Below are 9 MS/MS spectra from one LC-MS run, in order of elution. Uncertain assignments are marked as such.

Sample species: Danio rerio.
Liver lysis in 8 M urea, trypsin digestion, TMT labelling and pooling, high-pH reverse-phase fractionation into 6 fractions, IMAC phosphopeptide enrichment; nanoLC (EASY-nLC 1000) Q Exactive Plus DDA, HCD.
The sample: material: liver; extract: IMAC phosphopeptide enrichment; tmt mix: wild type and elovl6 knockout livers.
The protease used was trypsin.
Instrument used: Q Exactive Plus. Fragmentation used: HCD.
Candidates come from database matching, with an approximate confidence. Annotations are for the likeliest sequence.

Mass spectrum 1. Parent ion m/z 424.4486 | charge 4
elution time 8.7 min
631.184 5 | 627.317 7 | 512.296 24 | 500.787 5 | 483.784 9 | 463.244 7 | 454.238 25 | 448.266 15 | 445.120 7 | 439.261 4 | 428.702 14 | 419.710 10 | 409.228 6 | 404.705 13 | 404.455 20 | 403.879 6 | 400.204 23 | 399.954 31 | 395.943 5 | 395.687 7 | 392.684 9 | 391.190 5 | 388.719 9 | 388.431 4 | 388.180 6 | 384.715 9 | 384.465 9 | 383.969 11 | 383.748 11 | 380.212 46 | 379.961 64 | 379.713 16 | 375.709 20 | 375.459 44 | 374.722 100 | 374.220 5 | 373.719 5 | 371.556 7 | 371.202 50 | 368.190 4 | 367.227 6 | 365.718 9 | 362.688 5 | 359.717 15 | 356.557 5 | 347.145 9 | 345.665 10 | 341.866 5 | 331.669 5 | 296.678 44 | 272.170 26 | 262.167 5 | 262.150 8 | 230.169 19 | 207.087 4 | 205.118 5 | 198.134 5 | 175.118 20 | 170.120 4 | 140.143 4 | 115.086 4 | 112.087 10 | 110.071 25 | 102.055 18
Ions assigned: 102.055 imm(E) | 110.071 imm(H) | 112.087 imm(R-NH3) | 175.118 y1 | 230.169 intact tag | 262.150 y2 | 262.167 b2 2+ | 296.678 b3-H3PO4 2+ | 345.665 b3 2+ | 362.688 y6-NH3 2+ | 367.227 b1 | 371.202 y6 2+ | 391.190 y3 | 399.954 p-H3PO4 4+ | 400.204 p-H3PO4 4+ isotope | 428.702 b5-H3PO4 2+ | 454.238 y8-H3PO4 2+ | 627.317 y5-NH3
Match: (+229.16)-HRS(+79.97)PS(+79.97)PPRESR [favoured, 80%]

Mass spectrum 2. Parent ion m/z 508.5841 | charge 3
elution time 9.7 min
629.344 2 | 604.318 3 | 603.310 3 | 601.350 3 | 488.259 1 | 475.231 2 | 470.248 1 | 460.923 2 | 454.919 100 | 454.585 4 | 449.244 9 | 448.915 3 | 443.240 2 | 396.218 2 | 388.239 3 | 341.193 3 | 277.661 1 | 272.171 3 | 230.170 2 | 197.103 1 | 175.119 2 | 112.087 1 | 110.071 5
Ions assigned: 112.087 imm(R-NH3) | 175.119 y1 | 230.170 intact tag | 475.231 y5
Match: (+229.16)-SSADC(+57.02)VSIGGGER [uncertain, 55%]

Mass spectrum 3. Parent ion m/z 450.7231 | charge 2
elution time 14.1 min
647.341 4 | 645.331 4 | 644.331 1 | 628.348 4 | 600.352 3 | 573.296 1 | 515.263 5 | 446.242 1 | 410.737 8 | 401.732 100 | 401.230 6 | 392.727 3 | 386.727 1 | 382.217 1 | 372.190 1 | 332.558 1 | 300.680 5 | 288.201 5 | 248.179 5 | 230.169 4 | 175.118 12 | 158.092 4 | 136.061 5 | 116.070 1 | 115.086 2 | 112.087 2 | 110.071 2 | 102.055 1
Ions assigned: none made
Match: no reliable match

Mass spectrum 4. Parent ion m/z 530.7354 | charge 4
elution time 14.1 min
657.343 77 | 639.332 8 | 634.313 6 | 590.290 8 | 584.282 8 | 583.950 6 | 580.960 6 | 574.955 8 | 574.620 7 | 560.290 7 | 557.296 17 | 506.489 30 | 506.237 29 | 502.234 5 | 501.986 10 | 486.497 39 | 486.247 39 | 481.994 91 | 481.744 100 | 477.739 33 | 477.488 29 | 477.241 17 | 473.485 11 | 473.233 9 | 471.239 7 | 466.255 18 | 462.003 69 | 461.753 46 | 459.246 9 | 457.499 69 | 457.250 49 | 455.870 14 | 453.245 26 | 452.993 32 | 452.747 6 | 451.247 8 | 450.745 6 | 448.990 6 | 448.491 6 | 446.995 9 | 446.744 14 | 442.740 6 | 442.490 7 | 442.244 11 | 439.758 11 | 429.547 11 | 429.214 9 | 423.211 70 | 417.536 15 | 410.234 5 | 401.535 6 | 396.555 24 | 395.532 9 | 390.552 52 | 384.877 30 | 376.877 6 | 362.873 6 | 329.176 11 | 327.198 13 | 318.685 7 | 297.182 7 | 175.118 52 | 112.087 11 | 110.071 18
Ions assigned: none made
Match: unidentified

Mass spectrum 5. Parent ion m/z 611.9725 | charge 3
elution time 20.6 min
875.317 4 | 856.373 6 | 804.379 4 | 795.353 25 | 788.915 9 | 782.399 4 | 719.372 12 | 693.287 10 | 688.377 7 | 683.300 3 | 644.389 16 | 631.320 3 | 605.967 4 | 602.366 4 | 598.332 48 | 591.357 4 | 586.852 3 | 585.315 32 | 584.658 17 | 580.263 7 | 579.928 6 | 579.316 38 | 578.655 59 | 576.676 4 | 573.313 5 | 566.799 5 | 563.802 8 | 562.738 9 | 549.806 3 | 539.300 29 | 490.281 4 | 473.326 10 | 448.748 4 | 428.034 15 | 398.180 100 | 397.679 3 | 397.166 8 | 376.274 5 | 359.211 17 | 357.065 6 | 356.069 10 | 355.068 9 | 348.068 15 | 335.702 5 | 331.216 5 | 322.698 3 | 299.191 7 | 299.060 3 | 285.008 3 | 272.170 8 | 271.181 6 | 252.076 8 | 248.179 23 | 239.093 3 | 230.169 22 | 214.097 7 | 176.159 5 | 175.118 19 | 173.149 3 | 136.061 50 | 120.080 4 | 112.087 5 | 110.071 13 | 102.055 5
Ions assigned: 102.055 imm(E) | 112.087 imm(R-NH3) | 175.118 y1 | 230.169 intact tag | 271.181 y4 2+ | 331.216 y2 | 335.702 y5 2+ | 397.166 b1 | 448.748 y7 2+ | 579.316 p-H3PO4 3+ | 605.967 p-H2O 3+ | 719.372 y14 2+
Match: (+229.16)-S(+79.97)PGVGGSSPEEPIRR [uncertain, 40%]

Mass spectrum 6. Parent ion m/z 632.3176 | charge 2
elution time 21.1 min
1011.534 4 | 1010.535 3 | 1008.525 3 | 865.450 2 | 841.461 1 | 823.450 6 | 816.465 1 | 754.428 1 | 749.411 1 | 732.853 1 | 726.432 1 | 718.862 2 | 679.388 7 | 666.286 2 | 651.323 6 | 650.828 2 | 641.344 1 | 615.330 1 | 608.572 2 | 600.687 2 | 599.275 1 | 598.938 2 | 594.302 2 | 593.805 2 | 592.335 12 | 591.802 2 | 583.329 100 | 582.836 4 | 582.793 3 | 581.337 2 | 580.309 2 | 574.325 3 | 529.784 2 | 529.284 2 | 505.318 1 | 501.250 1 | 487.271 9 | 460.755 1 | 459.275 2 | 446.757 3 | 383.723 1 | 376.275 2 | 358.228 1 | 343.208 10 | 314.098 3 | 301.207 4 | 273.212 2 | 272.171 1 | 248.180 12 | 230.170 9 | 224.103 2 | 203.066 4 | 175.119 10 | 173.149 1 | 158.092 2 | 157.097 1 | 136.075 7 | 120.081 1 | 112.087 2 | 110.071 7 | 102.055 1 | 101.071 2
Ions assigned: 102.055 imm(E) | 112.087 imm(R-NH3) | 158.092 y1-NH3 | 175.119 y1 | 230.170 intact tag | 273.212 a1 | 301.207 b1 | 343.208 y3 | 358.228 b2 | 459.275 a3 | 487.271 b3 | 583.329 p-H3PO4 2+ | 641.344 b5 | 679.388 y7-H3PO4 | 726.432 a6 | 754.428 b6 | 823.450 b7-H3PO4 | 865.450 y9-H3PO4
Match: (+229.16)-AGEPGLS(+79.97)PAR [probable, 85%]
Molecular formula: C48[13C]4H88N14[15N]O19P | Precursor error: -1.3 ppm | Species: Danio rerio | Residues whose order the peaks leave open: P4-G5, P8-A9

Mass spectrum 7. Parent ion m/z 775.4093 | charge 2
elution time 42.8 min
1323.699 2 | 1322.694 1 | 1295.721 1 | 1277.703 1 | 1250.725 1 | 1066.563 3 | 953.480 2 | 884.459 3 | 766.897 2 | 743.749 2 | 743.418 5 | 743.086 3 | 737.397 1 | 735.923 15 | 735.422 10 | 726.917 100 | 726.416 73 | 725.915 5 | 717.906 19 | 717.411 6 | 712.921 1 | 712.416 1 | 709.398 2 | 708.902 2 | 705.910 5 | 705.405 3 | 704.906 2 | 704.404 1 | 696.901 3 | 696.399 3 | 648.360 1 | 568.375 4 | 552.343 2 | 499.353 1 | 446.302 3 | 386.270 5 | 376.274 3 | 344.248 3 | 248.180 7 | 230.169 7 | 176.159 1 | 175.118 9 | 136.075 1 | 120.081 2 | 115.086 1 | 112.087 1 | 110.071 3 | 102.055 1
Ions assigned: 112.087 imm(R-NH3) | 120.081 imm(F) | 175.118 y1 | 230.169 intact tag | 386.270 b1 | 499.353 b2 | 568.375 b3-H3PO4 | 726.416 p-H3PO4 2+ | 726.917 p-H3PO4 2+ isotope | 737.397 y7 | 766.897 p-NH3 2+ | 884.459 y8 | 953.480 y9-H3PO4 | 1066.563 y10-H3PO4
Match: (+229.16)-RLS(+79.97)FGSFGTLR [favoured, 80%]

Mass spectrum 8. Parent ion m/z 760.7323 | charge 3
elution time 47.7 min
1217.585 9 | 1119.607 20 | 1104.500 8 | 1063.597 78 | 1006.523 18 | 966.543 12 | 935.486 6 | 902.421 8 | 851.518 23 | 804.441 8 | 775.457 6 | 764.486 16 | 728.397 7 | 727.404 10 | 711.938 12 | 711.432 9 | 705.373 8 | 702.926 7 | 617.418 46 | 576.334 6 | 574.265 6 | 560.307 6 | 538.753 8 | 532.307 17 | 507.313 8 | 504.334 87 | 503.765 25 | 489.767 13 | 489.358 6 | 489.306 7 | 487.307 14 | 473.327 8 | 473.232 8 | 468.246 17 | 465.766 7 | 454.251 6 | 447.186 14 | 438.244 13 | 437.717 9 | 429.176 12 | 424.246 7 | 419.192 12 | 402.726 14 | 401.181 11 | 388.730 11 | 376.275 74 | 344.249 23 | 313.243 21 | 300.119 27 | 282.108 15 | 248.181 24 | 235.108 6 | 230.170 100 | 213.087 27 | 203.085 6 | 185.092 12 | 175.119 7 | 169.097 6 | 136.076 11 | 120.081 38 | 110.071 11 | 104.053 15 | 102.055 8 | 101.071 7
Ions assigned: none made
Match: unknown

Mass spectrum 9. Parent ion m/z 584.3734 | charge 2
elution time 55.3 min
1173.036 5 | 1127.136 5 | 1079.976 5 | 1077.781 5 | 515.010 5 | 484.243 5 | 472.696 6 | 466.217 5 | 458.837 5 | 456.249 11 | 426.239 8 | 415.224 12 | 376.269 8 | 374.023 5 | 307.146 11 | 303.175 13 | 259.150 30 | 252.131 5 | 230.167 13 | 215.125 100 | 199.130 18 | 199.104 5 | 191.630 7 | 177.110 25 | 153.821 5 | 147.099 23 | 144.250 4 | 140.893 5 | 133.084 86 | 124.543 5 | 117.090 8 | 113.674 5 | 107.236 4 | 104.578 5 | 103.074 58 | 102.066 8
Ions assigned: none made
Match: no reliable match